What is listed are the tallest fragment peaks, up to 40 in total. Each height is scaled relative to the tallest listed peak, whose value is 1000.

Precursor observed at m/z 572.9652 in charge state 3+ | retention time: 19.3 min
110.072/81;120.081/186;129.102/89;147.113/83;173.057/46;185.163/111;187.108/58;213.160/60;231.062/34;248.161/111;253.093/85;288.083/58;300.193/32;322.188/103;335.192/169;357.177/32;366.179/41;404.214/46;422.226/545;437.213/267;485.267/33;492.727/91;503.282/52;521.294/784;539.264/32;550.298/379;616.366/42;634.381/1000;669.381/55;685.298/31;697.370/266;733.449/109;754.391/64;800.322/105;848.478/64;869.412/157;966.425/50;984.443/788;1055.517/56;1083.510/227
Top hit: AIHDLFGDN(deam)VLVSSTK
Confidence: almost certain, 99%
Modified residues: deamidation on N9
Elemental formula: C76H121N19O26
Mass error: +0.4 ppm
Matched intensity: 94%
Cleavages seen: 13 of 15
Protein: 3-oxoacyl-[acyl-carrier-protein] synthase 2 (fabF, A0AAN1EZM5)
Residues whose order the peaks leave open: A1-H3
Fragment ions: 110.072 immonium H | 120.081 immonium F | 129.102 y1-H2O | 147.113 y1 | 173.057 internal-GD | 187.108 internal-VS | 213.160 internal-VL | 231.062 internal-DN(deam) | 248.161 y2 | 253.093 internal-HD | 288.083 internal-GDN(deam) | 300.193 internal-LVS | 322.188 b3 | 335.192 y3 | 366.179 internal-IHD | 404.214 y4-H2O | 422.226 y4 | 437.213 b4 | 492.727 b9²⁺ | 503.282 y5-H2O | 521.294 y5 | 550.298 b5 | 616.366 y6-H2O | 634.381 y6 | 697.370 b6 | 733.449 y7 | 754.391 b7 | 848.478 y8 | 869.412 b8 | 966.425 b9-H2O | 984.443 b9 | 1055.517 a10 | 1083.510 b10

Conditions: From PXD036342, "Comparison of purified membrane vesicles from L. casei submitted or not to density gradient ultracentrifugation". The material is from Lacticaseibacillus casei BL23. Conditions of this sample: strain: BL23; genome: NC_010999; material: membrane vesicles from culture supernatant; medium: MRS; time: 24 h growth; extract: vesicles by ultracentrifugation only; fraction: intense gel band 1. The proteins were cleaved with trypsin. The spectra were recorded on Orbitrap Exploris 480.